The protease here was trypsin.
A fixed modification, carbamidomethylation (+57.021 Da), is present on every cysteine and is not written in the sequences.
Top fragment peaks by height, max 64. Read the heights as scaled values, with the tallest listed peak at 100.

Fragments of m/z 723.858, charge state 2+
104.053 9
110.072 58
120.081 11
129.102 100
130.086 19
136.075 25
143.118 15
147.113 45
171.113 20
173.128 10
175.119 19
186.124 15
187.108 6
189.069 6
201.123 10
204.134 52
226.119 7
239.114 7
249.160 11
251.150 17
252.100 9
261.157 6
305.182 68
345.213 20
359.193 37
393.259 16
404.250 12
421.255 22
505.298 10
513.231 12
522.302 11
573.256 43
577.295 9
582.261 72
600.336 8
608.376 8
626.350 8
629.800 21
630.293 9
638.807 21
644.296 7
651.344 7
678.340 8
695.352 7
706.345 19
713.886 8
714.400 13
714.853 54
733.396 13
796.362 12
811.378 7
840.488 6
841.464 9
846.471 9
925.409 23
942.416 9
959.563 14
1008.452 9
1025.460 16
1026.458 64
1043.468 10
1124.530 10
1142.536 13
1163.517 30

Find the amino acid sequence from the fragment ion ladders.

Neutral mass 1445.701 Da (precursor m/z 723.858, 2+).

In the y series, reading runs from the C-terminus and begins at water plus a proton (19.018):
y1 147.113: +128.095 = K
y2 204.134: +57.021 = G
y3 305.182: +101.048 = T
y4 404.250: +99.068 = V
y5 505.298: +101.048 = T
y7 796.362: +291.064 = maybe C(+57.02) + M; order not shown
y8 925.409: +129.047 = E
y9 1026.458: +101.049 = T
y10 1163.517: +137.059 = H
Subtract the last y ion from the whole peptide (MH+): 283.19 = a gap (residues unknown)

b series, read from the N-terminus, starting from a proton (1.007):
b2 171.113: +170.106 = maybe A + V, or G + L/I; order not shown
b4 421.255: +250.142 = maybe H + L/I; order not shown
b5 522.302: +101.047 = T
b6 651.344: +129.042 = E
b7 811.378: +160.034 = C(+57.02)
b8 942.416: +131.038 = M
b9 1043.468: +101.052 = T
b10 1142.536: +99.068 = V
The whole peptide (MH+ - H2O) lies 286.16 above the last b ion, matching a gap (residues unknown)

Given the precursor mass, the b ion at 171.113 and the y ion at 1163.517 break bonds that are 113.09 apart: L/I

So far the sequence reads <170.106>LHTECMTVTGK, with masses in place of the unread parts. Read L as L or I.

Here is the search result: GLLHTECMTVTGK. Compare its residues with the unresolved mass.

Gap 170.106 -> GL (170.106)
The whole peptide comes to 1445.701 Da, against 1445.701 measured.

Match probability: 0.99
Fragment assignments:
104.053 → imm(M)
110.072 → imm(H)
129.102 → y1-H2O
130.086 → y1-NH3
143.118 → a2
147.113 → y1
171.113 → b2
173.128 → internal TV-CO
186.124 → y2-H2O
187.108 → y2-NH3
201.123 → internal TV
204.134 → y2
239.114 → internal HT
251.150 → internal LH
305.182 → y3
359.193 → internal TVTG
393.259 → a4
404.250 → y4
421.255 → b4
505.298 → y5
513.231 → b9-H2O++
522.302 → b5
573.256 → y10-H2O++
582.261 → y10++
629.800 → y11-H2O++
630.293 → y11-NH3++
638.807 → y11++
651.344 → b6
695.352 → y12++
714.853 → p-H2O++
796.362 → y7
811.378 → b7
925.409 → y8
942.416 → b8
1008.452 → y9-H2O
1025.460 → b9-H2O
1026.458 → y9
1043.468 → b9
1124.530 → b10-H2O
1142.536 → b10
1163.517 → y10